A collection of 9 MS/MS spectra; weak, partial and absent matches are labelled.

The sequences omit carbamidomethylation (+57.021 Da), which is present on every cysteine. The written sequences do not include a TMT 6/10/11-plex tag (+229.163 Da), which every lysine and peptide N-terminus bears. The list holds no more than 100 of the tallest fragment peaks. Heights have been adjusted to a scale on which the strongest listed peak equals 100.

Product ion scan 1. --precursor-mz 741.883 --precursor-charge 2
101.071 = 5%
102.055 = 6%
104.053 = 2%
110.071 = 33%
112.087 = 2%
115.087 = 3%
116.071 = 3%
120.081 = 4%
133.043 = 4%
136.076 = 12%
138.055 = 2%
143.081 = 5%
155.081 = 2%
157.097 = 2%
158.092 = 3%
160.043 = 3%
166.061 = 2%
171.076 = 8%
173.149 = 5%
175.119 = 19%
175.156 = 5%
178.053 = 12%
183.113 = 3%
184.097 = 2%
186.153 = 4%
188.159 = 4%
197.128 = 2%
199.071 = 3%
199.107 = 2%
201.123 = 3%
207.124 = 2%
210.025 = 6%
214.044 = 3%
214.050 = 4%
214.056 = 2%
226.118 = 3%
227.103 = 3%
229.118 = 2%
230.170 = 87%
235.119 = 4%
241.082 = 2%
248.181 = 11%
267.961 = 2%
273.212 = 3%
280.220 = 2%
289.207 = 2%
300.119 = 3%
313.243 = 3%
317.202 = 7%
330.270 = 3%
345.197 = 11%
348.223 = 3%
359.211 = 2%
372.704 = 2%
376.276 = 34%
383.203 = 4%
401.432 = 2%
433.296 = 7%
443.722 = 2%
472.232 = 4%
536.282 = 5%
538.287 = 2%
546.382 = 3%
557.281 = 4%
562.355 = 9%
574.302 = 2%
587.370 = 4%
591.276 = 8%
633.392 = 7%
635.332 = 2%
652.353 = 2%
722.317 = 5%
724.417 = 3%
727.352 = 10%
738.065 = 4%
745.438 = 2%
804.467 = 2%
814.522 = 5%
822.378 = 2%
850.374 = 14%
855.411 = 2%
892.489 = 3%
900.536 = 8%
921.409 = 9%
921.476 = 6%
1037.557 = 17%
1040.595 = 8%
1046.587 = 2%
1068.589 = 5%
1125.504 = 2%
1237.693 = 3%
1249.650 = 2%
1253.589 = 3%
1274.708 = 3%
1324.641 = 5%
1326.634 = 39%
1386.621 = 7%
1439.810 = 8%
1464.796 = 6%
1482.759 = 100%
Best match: SCNMQAWK
Confidence: very likely
PTMs: only the fixed ones | Molecular formula: C58[13C]8H105N15[15N]2O17S2 | Cleavages seen: 6 of 7
Explained peaks:
- y1 +K, 376.276
- y2 +W, 562.355
- y3 +A, 633.392
- y5 +MQ, 892.489
- b1 +S, 317.202
- b3 +CN, 591.276
- b4 +M, 722.317
- b5 +Q, 850.374
- b6 +A, 921.409
- a1, 289.207
- a5, 822.378
- precursor, 1482.759
- immonium Q, 101.071
- immonium M, 104.053
- immonium C(cam), 133.043
- cleaved tag, 230.170

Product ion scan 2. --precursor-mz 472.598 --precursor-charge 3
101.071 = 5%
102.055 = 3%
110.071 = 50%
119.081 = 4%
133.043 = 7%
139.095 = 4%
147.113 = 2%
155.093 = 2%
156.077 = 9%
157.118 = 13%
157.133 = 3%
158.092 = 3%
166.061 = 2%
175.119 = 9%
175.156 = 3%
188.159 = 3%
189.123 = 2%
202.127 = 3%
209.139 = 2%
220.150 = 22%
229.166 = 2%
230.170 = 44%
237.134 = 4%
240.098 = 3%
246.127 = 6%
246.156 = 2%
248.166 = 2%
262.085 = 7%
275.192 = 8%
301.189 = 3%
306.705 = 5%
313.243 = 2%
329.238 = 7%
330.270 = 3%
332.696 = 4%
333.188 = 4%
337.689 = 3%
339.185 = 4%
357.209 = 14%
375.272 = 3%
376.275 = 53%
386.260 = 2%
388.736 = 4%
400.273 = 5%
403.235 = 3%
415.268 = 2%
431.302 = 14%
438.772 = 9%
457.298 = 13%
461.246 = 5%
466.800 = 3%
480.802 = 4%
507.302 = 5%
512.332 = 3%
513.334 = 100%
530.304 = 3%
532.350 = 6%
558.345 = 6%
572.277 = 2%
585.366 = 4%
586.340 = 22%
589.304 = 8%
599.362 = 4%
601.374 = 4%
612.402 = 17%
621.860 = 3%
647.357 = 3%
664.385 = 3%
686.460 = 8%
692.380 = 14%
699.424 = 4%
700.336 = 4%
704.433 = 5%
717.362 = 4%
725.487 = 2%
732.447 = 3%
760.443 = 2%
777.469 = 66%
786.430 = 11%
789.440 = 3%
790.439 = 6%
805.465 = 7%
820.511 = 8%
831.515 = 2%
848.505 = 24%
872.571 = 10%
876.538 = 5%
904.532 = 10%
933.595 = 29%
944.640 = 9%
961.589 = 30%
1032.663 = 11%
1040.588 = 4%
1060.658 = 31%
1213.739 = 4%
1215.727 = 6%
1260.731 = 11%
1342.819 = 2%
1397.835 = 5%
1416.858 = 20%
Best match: VQELQQQSAR
Confidence: very likely
PTMs: only the fixed ones | Molecular formula: C56[13C]4H103N18[15N]O20 | Cleavages seen: 9 of 9
Explained peaks:
- y1 +R, 175.119
- y2 +A, 246.156
- y3 +S, 333.188
- y4 +Q, 461.246
- y5 +Q, 589.304
- y6 +Q, 717.362
- b1 +V, 329.238
- b2 +Q, 457.298
- b3 +E, 586.340
- b4 +L, 699.424
- y1-NH3, 158.092
- y5-NH3, 572.277
- y6-NH3, 700.336
- a3, 558.345
- immonium Q, 101.071
- immonium E, 102.055
- cleaved tag, 230.170

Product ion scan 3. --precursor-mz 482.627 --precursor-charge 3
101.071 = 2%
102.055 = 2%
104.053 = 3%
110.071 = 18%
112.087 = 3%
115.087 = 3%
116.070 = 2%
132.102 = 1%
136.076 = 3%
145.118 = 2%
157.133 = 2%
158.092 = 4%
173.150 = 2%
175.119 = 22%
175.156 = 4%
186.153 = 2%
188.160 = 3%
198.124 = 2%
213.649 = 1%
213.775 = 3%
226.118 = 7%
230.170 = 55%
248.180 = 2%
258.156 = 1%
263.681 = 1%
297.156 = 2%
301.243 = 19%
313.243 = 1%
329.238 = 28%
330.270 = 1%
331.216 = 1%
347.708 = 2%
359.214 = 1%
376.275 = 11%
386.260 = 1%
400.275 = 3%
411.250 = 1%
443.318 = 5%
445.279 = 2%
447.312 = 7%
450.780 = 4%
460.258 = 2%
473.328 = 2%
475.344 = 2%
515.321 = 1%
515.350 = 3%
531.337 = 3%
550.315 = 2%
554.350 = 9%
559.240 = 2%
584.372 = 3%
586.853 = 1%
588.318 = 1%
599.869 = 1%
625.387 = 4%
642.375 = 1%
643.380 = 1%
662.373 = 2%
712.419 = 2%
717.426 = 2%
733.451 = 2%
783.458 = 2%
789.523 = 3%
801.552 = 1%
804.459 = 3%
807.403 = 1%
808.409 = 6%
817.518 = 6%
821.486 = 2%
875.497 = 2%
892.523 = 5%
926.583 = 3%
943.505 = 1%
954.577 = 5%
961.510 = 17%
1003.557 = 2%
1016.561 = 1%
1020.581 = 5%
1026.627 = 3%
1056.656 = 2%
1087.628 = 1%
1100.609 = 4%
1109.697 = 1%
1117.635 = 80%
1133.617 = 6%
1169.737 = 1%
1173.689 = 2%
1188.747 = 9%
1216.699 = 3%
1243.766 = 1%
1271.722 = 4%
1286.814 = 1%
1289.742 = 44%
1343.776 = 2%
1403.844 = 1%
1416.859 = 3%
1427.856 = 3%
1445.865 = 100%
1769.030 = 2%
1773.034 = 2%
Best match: VPQASAMKR
Confidence: near certain
PTMs: only the fixed ones | Molecular formula: C57[13C]8H114N16[15N]2O16S | Cleavages seen: 7 of 8
Explained peaks:
- y1 +R, 175.119
- y5, 821.486
- y5 2+, 411.250
- y6 +A, 892.523
- y7 +Q, 1020.581
- y8 +P, 1117.635
- b1 +V, 329.238
- b3 +PQ, 554.350
- b4 +A, 625.387
- b5 +S, 712.419
- b6 +A, 783.458
- y1-NH3, 158.092
- y2-NH3, 515.350
- y4-NH3, 717.426
- y4-NH3 2+, 359.214
- y5-NH3, 804.459
- y6-NH3, 875.497
- y7-NH3, 1003.557
- y8-NH3, 1100.609
- y8-H2O 2+, 550.315
- a1, 301.243
- precursor, 1445.865
- internal-PQA, 297.156
- immonium Q, 101.071
- immonium M, 104.053
- immonium R-NH3, 112.087
- cleaved tag, 230.170

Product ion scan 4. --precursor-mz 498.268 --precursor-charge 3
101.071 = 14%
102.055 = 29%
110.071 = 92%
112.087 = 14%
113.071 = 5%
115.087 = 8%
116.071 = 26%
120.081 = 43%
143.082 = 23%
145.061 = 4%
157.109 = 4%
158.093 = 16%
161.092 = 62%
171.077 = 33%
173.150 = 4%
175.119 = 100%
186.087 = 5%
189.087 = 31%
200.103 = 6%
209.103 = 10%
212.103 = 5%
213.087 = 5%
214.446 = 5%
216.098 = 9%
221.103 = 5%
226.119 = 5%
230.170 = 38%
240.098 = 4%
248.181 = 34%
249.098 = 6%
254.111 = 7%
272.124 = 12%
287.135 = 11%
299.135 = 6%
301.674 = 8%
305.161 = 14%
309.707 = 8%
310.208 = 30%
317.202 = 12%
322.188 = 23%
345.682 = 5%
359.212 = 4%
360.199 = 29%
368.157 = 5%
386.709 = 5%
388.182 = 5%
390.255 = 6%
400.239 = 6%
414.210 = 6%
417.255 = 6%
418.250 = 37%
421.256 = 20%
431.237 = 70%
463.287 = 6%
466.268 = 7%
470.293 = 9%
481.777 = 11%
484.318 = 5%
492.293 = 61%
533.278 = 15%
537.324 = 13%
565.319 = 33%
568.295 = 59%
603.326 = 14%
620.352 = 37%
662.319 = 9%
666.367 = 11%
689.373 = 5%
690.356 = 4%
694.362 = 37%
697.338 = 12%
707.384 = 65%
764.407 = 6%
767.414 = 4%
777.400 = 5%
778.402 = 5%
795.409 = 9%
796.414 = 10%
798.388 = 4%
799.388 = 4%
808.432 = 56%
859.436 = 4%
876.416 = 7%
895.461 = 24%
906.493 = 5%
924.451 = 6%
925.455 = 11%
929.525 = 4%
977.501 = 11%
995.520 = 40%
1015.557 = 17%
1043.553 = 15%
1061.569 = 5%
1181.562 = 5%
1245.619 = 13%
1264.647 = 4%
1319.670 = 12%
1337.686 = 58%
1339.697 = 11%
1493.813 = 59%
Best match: SWWSPVAFQR
Confidence: likely
Explained peaks:
- y1 +R, 175.119
- y5, 620.352
- b1 +S, 317.202
- b7, 1043.553
- y1-H2O, 157.109
- y1-NH3, 158.093
- y5-NH3, 603.326
- a7, 1015.557
- immonium Q, 101.071
- immonium R-NH3, 112.087
- immonium F, 120.081
- cleaved tag, 230.170

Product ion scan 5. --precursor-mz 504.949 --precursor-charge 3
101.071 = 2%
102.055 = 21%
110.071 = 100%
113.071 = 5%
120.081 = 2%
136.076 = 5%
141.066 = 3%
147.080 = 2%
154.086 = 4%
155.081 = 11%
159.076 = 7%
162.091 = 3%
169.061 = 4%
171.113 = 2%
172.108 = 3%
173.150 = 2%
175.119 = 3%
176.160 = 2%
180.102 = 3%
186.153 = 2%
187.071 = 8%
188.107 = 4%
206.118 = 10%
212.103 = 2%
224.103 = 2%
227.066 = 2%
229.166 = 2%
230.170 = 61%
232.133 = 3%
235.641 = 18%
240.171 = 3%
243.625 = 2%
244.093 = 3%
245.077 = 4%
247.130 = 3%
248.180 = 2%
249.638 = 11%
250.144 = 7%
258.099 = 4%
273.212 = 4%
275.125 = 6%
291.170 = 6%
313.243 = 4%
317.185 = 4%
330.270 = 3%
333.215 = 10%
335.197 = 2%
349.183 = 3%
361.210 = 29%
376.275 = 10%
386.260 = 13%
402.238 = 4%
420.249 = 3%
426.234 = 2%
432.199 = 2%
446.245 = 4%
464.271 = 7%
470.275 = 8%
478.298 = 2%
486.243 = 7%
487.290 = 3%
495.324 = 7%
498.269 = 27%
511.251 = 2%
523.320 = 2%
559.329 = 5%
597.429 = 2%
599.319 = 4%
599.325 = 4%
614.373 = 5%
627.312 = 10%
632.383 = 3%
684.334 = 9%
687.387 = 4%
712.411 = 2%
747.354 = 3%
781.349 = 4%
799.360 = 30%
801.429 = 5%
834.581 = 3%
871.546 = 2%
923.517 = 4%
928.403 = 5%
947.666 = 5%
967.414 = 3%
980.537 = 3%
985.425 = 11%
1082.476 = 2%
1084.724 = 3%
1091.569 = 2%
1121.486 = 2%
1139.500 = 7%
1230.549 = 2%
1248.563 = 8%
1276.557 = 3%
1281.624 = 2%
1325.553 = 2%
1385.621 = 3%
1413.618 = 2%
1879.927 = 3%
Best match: ESLQNLLHSSR
Confidence: near certain
PTMs: only the fixed ones | Molecular formula: C61[13C]4H110N19[15N]O21 | Cleavages seen: 8 of 10
Explained peaks:
- y1 +R, 175.119
- y3 +SS, 349.183
- y4 +H, 486.243
- y4 2+, 243.625
- y5 +L, 599.325
- y6 +L, 712.411
- b2 +ES, 446.245
- b3 +L, 559.329
- b4 +Q, 687.387
- b5 +N, 801.429
- immonium Q, 101.071
- immonium E, 102.055
- immonium H, 110.071
- cleaved tag, 230.170

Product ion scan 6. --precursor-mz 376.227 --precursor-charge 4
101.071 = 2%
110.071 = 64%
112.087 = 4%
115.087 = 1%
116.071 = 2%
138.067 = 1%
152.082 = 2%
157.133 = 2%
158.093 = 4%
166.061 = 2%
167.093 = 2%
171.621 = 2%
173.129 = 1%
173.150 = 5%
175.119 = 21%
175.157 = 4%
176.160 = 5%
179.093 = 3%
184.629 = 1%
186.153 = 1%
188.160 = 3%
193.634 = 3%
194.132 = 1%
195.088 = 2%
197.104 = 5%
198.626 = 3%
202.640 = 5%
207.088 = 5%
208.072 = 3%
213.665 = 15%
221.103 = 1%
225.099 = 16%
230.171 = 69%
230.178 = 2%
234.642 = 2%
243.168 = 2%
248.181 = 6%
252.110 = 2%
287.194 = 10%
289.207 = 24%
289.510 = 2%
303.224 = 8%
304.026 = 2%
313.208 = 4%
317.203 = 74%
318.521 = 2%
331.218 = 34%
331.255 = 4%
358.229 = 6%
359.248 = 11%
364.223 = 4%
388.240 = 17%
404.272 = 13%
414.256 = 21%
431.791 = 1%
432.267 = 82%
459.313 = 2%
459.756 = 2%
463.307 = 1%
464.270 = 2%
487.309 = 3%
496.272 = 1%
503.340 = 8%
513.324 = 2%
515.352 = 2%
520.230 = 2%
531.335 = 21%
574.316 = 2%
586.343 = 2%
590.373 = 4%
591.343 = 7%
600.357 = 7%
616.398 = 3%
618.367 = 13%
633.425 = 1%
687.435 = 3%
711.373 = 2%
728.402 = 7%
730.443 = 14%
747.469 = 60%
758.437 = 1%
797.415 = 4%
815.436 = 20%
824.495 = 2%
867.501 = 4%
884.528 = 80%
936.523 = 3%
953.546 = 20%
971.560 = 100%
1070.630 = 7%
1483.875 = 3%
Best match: TTVSHNTKR
Confidence: near certain
PTMs: only the fixed ones | Molecular formula: C58[13C]8H114N18[15N]2O19 | Cleavages seen: 7 of 8
Explained peaks:
- y1 +R, 175.119
- y3 +TK, 633.425
- y4 +N, 747.469
- y5 +H, 884.528
- y6 +S, 971.560
- y7 +V, 1070.630
- y8 2+ +T, 586.343
- b1 +T, 331.218
- b2 +T, 432.267
- b3 +V, 531.335
- b4 +S, 618.367
- y1-NH3, 158.093
- y2-NH3, 515.352
- y3-NH3, 616.398
- y4-NH3, 730.443
- y5-NH3, 867.501
- y6-H2O, 953.546
- b2-H2O, 414.256
- b3-H2O, 513.324
- b4-H2O, 600.357
- a1, 303.224
- a2, 404.272
- a3, 503.340
- a4, 590.373
- internal-SH-CO, 197.104
- internal-SH-H2O, 207.088
- internal-SH, 225.099
- internal-HN, 252.110
- internal-TK, 459.313
- immonium H, 110.071
- immonium R-NH3, 112.087
- cleaved tag, 230.171

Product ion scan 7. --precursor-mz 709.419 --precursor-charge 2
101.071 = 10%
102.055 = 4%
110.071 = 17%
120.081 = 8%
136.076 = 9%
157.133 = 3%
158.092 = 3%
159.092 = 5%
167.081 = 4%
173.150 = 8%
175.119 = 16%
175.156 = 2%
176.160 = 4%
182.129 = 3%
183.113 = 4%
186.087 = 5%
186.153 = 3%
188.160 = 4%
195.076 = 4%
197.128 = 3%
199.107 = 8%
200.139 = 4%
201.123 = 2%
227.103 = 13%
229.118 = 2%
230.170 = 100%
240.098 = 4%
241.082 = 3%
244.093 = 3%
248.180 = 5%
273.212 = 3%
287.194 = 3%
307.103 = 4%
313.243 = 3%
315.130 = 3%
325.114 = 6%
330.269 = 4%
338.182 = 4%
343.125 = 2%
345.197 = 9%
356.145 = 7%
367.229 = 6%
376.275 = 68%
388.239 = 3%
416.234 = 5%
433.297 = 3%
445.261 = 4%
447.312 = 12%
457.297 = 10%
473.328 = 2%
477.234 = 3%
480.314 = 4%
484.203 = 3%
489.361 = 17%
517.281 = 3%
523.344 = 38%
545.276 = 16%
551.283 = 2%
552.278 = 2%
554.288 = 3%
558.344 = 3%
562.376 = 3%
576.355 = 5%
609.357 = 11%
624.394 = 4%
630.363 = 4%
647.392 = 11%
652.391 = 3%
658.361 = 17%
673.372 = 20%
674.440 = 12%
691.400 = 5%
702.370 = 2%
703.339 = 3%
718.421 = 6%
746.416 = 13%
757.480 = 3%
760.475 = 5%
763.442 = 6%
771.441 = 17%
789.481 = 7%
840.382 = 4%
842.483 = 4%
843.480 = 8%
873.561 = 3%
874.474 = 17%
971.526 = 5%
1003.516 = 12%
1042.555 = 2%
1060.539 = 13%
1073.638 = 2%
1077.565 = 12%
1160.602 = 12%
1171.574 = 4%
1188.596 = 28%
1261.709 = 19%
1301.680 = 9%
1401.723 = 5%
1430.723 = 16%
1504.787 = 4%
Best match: DAELIAEAK
Confidence: near certain
PTMs: only the fixed ones | Molecular formula: C57[13C]8H110N12[15N]2O20 | Cleavages seen: 8 of 8
Explained peaks:
- y1 +K, 376.275
- y2 +A, 447.312
- y3 +E, 576.355
- y4 +A, 647.392
- y5 +I, 760.475
- y6 +L, 873.561
- y8 +AE, 1073.638
- b1 +D, 345.197
- b2 +A, 416.234
- b3 +E, 545.276
- b4 +L, 658.361
- b5 +I, 771.441
- b6 +A, 842.483
- b7 +E, 971.526
- b8 +A, 1042.555
- y3-H2O, 558.344
- y4-NH3, 630.363
- a2, 388.239
- a3, 517.281
- immonium E, 102.055
- cleaved tag, 230.170

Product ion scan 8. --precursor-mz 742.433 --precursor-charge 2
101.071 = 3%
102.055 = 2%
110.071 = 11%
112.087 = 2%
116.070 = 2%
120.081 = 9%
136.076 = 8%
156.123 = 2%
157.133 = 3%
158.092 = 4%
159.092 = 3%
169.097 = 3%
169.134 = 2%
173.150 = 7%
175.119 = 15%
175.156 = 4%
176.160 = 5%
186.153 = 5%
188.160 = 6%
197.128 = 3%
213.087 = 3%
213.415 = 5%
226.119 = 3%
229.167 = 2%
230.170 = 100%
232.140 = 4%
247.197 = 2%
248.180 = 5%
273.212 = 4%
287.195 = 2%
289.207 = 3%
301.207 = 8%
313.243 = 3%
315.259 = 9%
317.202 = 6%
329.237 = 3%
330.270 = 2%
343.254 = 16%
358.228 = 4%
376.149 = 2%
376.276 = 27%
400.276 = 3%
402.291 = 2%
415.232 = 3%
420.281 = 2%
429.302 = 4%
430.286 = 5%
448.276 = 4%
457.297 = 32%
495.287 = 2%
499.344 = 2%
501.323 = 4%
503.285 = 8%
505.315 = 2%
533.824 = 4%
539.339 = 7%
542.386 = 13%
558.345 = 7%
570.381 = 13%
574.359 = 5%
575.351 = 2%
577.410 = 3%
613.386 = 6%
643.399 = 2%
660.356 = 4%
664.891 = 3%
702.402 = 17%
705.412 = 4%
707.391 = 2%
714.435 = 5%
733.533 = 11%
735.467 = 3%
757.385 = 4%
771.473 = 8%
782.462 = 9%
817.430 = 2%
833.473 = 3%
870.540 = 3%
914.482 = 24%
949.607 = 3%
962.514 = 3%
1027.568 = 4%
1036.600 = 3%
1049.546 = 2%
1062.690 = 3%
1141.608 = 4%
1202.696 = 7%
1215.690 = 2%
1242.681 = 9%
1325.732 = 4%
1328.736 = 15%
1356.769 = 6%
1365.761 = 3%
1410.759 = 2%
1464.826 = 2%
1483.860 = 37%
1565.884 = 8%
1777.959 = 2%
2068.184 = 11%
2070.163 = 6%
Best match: LNLPDYYK
Confidence: near certain
PTMs: only the fixed ones | Molecular formula: C65[13C]8H112N12[15N]2O18 | Cleavages seen: 7 of 7
Explained peaks:
- y1 +K, 376.276
- y2 +Y, 539.339
- y3 +Y, 702.402
- y4 +D, 817.430
- y5 +P, 914.482
- y6 +L, 1027.568
- y7 +N, 1141.608
- b1 +L, 343.254
- b2 +N, 457.297
- b3 +L, 570.381
- b5 +PD, 782.462
- a1, 315.259
- a2, 429.302
- a3, 542.386
- precursor, 1483.860
- internal-PDY, 376.149
- immonium Y, 136.076
- cleaved tag, 230.170

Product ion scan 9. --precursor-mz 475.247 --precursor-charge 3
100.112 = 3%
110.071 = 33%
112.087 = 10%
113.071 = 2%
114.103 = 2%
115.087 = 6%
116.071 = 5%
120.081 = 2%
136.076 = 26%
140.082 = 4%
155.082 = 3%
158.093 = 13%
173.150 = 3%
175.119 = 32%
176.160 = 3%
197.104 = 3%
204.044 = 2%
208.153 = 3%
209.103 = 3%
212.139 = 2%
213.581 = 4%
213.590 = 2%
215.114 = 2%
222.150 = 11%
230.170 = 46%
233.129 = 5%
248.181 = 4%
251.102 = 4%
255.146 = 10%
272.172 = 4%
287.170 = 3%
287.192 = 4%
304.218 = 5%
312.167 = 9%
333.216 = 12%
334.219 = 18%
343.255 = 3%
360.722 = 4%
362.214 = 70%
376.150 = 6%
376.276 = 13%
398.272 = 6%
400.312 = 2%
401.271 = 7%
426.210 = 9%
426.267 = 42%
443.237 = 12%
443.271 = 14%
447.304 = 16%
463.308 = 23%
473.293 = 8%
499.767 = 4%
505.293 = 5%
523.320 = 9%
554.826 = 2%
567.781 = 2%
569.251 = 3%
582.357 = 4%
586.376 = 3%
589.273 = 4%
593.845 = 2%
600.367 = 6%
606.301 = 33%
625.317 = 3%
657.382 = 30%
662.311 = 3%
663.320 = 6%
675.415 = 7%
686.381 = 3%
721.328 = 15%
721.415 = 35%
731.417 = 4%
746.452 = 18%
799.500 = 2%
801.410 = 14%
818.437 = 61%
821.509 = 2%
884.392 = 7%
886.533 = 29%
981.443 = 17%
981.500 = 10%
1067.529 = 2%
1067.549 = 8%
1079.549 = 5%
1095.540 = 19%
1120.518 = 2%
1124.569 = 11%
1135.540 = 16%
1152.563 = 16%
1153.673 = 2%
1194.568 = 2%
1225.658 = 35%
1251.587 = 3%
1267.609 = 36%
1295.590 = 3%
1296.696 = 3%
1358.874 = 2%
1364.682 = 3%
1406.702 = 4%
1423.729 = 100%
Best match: GRPYDYNGPR
Confidence: near certain
PTMs: only the fixed ones | Molecular formula: C60[13C]4H95N18[15N]O18 | Cleavages seen: 9 of 9
Explained peaks:
- y1 +R, 175.119
- y2 +P, 272.172
- y4 +NG, 443.237
- y5 +Y, 606.301
- y6 +D, 721.328
- y7 +Y, 884.392
- y8 +P, 981.443
- b1 +G, 287.192
- b2 2+ +R, 222.150
- b5 +PYD, 818.437
- b6 +Y, 981.500
- b7 +N, 1095.540
- b8 +G, 1152.563
- b9 2+ +P, 625.317
- y1-NH3, 158.093
- y2-NH3, 255.146
- y3-NH3, 312.167
- y4-NH3, 426.210
- y5-NH3, 589.273
- y9-NH3, 1120.518
- b2-NH3, 426.267
- b3-NH3, 523.320
- b4-NH3, 686.381
- b5-NH3, 801.410
- b8-NH3, 1135.540
- b8-H2O 2+, 567.781
- a7, 1067.549
- a8, 1124.569
- precursor, 1423.729
- internal-PYD, 376.150
- immonium R-NH3, 112.087
- immonium Y, 136.076
- cleaved tag, 230.170

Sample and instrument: The specimen is from Homo sapiens. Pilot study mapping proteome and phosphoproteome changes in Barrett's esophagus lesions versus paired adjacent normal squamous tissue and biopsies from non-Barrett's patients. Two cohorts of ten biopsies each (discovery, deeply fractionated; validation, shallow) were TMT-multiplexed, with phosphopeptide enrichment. The peptides result from digestion with trypsin. Run on Q Exactive HF-X. The software merged each recognised isotope cluster into one peak at charge 1.